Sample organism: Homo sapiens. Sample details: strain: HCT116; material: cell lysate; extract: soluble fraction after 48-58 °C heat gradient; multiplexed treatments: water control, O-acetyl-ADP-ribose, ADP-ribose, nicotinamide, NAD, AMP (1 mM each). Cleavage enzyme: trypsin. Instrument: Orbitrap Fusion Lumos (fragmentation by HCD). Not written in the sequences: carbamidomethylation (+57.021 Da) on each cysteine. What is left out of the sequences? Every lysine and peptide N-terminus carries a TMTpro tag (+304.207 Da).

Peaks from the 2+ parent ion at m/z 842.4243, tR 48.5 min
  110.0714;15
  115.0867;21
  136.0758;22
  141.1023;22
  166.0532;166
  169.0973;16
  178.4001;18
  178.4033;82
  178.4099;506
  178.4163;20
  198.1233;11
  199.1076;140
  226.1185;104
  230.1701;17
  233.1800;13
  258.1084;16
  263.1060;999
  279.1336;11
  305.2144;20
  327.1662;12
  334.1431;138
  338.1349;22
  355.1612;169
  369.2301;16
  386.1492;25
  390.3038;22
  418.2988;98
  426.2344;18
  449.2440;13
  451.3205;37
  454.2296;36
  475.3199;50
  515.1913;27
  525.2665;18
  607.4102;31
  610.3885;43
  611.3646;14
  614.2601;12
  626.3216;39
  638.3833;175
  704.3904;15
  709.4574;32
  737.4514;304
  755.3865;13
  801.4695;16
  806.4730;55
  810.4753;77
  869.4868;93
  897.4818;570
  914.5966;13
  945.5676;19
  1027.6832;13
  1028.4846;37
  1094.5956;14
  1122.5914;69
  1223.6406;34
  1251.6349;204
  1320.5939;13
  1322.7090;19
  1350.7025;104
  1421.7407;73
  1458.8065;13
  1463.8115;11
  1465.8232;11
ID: LGYVCPQEVAPM(+15.99)
How sure: 99%
Other possibilities: none in contention
Chemical formula: C68[13C]7H119N15[15N]2O22S2 | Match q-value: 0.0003 | Stretches of unproven order: P6-Q7
Labelled peaks: 136.0758 imm(Y) | 141.1023 int AP-CO | 166.0532 y1 | 169.0973 int AP | 198.1233 int PQ-CO | 199.1076 y2-CH4SO | 226.1185 int PQ | 258.1084 int QE | 263.1060 y2 | 305.2144 intact tag | 334.1431 y3 | 355.1612 int PQE | 386.1492 int CPQ | 390.3038 a1 | 418.2988 b1 | 454.2296 int PQEV | 475.3199 b2 | 515.1913 int CPQE | 525.2665 int PQEVA | 610.3885 a3 | 638.3833 b3 | 709.4574 a4 | 737.4514 b4 | 869.4868 a5 | 897.4818 b5 | 1094.5956 a7 | 1122.5914 b7 | 1223.6406 a8 | 1251.6349 b8 | 1322.7090 a9 | 1350.7025 b9 | 1421.7407 b10